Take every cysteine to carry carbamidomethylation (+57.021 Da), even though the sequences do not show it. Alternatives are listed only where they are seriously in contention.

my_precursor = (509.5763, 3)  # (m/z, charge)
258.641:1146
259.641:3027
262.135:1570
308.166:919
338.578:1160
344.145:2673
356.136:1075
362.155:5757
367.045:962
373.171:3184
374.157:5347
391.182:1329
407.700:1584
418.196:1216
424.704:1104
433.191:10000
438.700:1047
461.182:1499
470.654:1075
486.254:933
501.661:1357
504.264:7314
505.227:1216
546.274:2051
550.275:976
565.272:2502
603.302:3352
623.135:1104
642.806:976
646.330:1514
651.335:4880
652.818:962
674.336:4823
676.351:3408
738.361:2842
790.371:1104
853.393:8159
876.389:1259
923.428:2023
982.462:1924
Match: SHHALGAN[+0.9840]SFIEDK (98%)
PTMs: deamidation on N8 | Formula: C66H99N19O23 | Error: -5.9 ppm | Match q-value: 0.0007 | Precursor neutral mass: 1525.707 Da | Stretches of unproven order: S1-H3, D13-K14
Assignments:
- y2, 262.14
- y3, 391.18
- y4, 504.26
- y5, 651.34
- y6, 738.36
- y7, 853.39
- b3, 362.16
- b4, 433.19
- b5, 546.27
- b6, 603.30
- b7, 674.34
- b9, 876.39
- b9^2+, 438.70
- y3-18, 373.17
- y3-17, 374.16
- y4-18, 486.25
- y7-18^2+, 418.20
- y12-18^2+, 642.81
- b3-18, 344.15
- FIED internal, 505.23

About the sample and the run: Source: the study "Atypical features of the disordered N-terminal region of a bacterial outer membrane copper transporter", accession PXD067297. The material is from Caulobacter vibrioides NA1000. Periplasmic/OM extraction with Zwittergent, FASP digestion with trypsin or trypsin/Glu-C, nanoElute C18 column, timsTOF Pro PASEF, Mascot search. Sample details: strain: NA1000; medium: PYE. The protein sample was treated with trypsin for digestion. Acquisition was done on timsTOF Pro.